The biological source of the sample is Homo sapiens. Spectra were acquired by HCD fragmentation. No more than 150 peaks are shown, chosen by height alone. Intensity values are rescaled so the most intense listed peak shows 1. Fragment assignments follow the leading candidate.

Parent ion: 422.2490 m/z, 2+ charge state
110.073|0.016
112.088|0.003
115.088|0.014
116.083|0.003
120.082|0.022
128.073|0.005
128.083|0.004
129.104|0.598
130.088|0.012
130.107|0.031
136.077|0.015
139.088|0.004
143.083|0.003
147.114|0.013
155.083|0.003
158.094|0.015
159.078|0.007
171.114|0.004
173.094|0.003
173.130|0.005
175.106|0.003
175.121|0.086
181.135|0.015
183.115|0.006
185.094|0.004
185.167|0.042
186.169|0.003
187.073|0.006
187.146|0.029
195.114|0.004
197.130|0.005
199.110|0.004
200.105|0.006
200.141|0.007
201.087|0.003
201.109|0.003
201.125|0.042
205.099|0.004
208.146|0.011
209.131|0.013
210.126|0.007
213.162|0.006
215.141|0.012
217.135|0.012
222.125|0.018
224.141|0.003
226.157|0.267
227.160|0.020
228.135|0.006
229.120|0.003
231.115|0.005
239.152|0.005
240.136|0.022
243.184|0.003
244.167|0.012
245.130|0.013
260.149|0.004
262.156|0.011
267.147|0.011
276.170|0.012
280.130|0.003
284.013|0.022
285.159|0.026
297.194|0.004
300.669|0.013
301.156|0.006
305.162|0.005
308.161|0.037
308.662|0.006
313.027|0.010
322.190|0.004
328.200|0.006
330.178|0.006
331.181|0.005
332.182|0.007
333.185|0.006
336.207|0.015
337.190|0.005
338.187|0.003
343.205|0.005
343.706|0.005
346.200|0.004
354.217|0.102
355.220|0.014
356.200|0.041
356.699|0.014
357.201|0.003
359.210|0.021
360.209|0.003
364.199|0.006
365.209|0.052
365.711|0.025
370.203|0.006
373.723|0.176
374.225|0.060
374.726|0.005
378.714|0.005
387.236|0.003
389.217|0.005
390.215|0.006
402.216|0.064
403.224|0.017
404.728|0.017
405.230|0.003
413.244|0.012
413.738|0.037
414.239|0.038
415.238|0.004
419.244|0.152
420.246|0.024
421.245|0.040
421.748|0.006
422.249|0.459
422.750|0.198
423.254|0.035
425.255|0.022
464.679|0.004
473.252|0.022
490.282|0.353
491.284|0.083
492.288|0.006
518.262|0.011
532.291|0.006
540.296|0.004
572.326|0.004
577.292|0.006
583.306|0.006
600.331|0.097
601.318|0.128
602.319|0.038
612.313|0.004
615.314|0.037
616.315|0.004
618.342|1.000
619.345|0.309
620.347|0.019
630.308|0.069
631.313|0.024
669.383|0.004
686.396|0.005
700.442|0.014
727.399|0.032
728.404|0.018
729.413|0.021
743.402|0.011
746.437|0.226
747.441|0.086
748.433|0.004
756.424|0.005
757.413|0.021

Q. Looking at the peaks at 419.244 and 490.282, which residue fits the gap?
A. Here the gap is 71.038, a match for alanine (A) with its residue mass of 71.037.

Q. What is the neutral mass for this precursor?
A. 842.483 Da, found by subtracting 1.00728 from the m/z and multiplying the difference by 2.

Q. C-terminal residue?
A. R = arginine.

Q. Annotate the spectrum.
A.
- 175.121: y1 +R
- 322.190: y2 +F
- 419.244: y3 +P
- 490.282: y4 +A
- 618.342: y5 +Q
- 746.437: y6 +K
- 373.723: y6²⁺
- 226.157: b2 +PK
- 354.217: b3 +Q
- 425.255: b4 +A
- 669.383: b6 +PF
- 158.094: y1-NH3
- 305.162: y2-NH3
- 402.216: y3-NH3
- 473.252: y4-NH3
- 601.318: y5-NH3
- 729.413: y6-NH3
- 365.209: y6-NH3²⁺
- 208.146: b2-H2O
- 209.131: b2-NH3
- 336.207: b3-H2O
- 337.190: b3-NH3
- 413.244: p-H2O²⁺
- 413.738: p-NH3²⁺
- 422.249: p²⁺
- 200.105: QA internal
- 217.135: PF-CO internal
- 245.130: PF internal
- 328.200: KQA internal
- 112.088: immonium R-NH3
- 120.082: immonium F
- 227.160: b2 13C
- 355.220: b3 13C
- 365.711: y6-NH3²⁺ 13C
- 374.225: y6²⁺ 13C
- 374.726: y6²⁺ 13C2
- 403.224: y3-NH3 13C
- 414.239: p-NH3²⁺ 13C
- 420.246: y3 13C
- 422.750: p²⁺ 13C
- 423.254: p²⁺ 13C2
- 491.284: y4 13C
- 492.288: y4 13C2
- 602.319: y5-NH3 13C
- 619.345: y5 13C
- 620.347: y5 13C2
- 747.441: y6 13C

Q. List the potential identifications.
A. PKQAPFR (firm, 99%)

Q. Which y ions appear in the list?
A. y1, y2, y3, y4, y5 and y6.

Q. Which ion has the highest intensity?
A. Assignment for m/z 618.342: y5, i.e. the last 5 residues (QAPFR), charge 1+.

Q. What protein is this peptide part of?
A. Negative elongation factor A (NELFA, Q9H3P2), residues 218 to 224.